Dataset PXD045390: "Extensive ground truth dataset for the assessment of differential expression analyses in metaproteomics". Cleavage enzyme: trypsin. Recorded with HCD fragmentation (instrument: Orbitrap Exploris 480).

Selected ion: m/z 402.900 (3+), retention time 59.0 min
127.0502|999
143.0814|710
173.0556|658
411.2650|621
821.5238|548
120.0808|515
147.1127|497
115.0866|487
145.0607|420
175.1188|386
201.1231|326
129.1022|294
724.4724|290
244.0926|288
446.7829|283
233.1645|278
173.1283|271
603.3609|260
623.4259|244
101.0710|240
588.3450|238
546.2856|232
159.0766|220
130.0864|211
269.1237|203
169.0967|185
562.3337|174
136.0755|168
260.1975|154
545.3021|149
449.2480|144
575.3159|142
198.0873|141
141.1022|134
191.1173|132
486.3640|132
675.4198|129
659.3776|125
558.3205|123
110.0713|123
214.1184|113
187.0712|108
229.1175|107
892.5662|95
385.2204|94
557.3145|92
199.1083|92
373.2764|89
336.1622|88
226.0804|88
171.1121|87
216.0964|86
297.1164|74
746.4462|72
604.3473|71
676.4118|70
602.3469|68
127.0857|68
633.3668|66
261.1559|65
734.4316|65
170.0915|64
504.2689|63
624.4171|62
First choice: GDAAAPTHILLK
Confidence: 50%
Next best: GDAAAPTHLLLK (50%)
The sequence fits with Ile and with Leu.
Neutral mass: 1205.678 Da
Peaks accounted for for the first candidate: 110.07: immonium H, 129.10: y1-H2O, 130.09: y1-NH3, 145.06: a2, 147.11: y1, 173.06: b2, 214.12: internal AAA, 216.10: a3, 226.08: b3-H2O, 244.09: b3, 260.20: y2, 297.12: b4-H2O, 373.28: y3, 411.27: y7++, 446.78: y8++, 449.25: internal PTHI, 486.36: y4, 562.33: internal PTHIL, 623.43: y5, 675.42: internal PTHILL, 724.47: y6, 821.52: y7, 892.57: y8